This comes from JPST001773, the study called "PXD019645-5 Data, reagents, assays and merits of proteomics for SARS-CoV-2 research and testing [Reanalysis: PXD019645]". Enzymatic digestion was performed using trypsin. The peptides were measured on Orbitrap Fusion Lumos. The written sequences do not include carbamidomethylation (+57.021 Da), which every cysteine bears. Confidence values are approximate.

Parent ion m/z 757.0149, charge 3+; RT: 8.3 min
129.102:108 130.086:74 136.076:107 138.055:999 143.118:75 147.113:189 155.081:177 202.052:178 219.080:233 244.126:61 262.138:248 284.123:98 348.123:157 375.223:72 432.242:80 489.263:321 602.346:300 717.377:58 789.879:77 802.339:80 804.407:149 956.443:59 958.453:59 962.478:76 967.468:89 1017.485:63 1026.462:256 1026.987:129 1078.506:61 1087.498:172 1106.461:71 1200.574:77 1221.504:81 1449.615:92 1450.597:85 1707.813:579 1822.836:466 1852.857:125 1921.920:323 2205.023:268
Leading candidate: AM[Oxidation]EVDERPTEQYSDIGGLDK [near certain]
Modified residues: oxidation on M2 | Chemical formula: C94H149N25O38S | Monoisotopic mass: 2268.0216 Da | Precursor error: +0.6 ppm | Intensity explained: 59% | Bond coverage: 14 of 19 | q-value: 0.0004 | Observed mass: 2268.023 Da | Order taken from the database: A1-M2, R7-Q11
Explained peaks:
129.102:108(y1-H2O) 130.086:74(y1-NH3) 136.076:107(imm(Y)) 138.055:999(?) 143.118:75(?) 147.113:189(y1) 155.081:177(b2-CH4SO) 202.052:178(?) 219.080:233(b2) 244.126:61(y2-H2O) 262.138:248(y2) 284.123:98(b3-CH4SO) 348.123:157(b3) 375.223:72(y3) 432.242:80(y4) 489.263:321(y5) 602.346:300(y6) 717.377:58(y7) 789.879:77(y14(2+)) 802.339:80(?) 804.407:149(y8) 956.443:59(?) 958.453:59(?) 962.478:76(?) 967.468:89(y9) 1017.485:63(y18-NH3(2+)) 1026.462:256(?) 1026.987:129(?) 1078.506:61(y10-NH3) 1087.498:172(?) 1106.461:71(?) 1200.574:77(?) 1221.504:81(?) 1449.615:92(?) 1450.597:85(?) 1707.813:579(y15) 1822.836:466(y16) 1852.857:125(?) 1921.920:323(y17) 2205.023:268(?)